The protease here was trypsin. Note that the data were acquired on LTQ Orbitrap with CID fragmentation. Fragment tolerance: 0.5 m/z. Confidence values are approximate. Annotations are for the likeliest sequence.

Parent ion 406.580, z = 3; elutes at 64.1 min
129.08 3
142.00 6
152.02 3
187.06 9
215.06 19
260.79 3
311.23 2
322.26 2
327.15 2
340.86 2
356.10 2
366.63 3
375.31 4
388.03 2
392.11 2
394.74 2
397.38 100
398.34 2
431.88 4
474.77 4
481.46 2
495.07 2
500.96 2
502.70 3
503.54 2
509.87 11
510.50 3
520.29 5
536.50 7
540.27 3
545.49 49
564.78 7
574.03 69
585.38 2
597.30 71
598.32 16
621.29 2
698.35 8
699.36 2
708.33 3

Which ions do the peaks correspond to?
ion	m/z
y4	520.29
y4 2+	260.79
y5	621.29
y6 2+	375.31
y7 2+	431.88
y8 2+	481.46
y9 2+	509.87
y10 2+	545.49
y11 2+	574.03
b7	597.30
b8	698.35
b7 13C	598.32
b8 13C	699.36

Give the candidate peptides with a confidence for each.
AGAGVLKTPLYK, probability 99%

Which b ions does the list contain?
b7 and b8.